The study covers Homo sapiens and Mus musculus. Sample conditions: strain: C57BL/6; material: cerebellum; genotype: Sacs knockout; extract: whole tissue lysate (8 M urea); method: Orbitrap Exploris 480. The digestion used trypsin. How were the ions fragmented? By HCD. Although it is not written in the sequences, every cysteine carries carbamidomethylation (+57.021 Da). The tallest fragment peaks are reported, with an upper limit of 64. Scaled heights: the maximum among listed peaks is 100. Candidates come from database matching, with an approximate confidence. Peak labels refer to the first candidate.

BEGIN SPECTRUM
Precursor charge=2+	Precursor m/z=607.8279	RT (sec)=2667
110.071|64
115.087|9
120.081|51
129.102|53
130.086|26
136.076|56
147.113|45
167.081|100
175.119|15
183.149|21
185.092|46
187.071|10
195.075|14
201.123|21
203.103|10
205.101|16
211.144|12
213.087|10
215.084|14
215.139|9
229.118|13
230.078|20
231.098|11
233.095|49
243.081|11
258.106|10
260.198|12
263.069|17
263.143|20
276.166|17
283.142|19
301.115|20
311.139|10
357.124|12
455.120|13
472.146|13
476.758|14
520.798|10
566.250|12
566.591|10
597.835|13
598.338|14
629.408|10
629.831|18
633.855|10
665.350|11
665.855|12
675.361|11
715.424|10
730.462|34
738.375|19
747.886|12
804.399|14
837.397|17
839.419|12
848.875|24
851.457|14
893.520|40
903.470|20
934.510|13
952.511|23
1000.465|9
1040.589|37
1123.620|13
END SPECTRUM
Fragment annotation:
110.071 imm. H
203.103 a2
213.087 b2-H2O
231.098 b2
263.143 y2
476.758 b8²⁺
738.375 b6
851.457 b7
952.511 b8
Best candidate: TEHKLEITML [50%]